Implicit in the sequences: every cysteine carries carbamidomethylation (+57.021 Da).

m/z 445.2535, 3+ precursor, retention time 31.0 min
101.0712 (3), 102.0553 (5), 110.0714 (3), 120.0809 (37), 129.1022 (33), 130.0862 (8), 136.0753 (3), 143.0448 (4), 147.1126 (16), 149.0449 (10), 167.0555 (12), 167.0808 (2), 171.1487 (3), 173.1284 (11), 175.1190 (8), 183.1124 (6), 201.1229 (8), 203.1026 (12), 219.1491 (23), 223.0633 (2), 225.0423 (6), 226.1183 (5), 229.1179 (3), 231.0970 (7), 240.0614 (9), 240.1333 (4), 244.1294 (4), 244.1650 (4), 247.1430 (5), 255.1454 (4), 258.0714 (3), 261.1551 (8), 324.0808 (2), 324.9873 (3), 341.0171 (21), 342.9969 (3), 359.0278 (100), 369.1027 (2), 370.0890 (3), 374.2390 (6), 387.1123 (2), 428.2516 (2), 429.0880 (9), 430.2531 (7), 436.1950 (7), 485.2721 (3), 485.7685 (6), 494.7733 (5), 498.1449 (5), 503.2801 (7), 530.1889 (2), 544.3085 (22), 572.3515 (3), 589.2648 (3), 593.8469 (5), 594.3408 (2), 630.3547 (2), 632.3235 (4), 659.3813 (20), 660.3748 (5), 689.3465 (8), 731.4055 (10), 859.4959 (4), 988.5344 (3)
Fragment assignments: 147.1126 = y1 +K, 660.3748 = y5, 731.4055 = y6 +A, 859.4959 = y7 +K, 430.2531 = y7²⁺, 988.5344 = y8 +E, 494.7733 = y8²⁺, 544.3085 = y9²⁺ +V, 593.8469 = y10²⁺ +V, 247.1430 = b2 +FV, 129.1022 = y1-H2O, 130.0862 = y1-NH3, 485.7685 = y8-H2O²⁺, 219.1491 = a2, 428.2516 = internal VEKA, 101.0712 = immonium Q, 102.0553 = immonium E, 120.0809 = immonium F
ID: FVVEKAEQQKK
P(correct): 99%
Mods: none
Chemical formula: C60H100N16O18
Calculated mass: 1332.7402 Da
Mass error: -1.1 ppm
Bond coverage: 7 of 10
Precursor neutral mass: 1332.739 Da
Order not shown by the fragments: E7-K10

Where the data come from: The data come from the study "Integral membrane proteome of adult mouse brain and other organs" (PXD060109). This one is from Mus musculus. Conditions of this sample: genotype: wild type; material: spleen; extract: integral membrane fraction (carbonate-extracted); time: adult. Proteolysis: trypsin.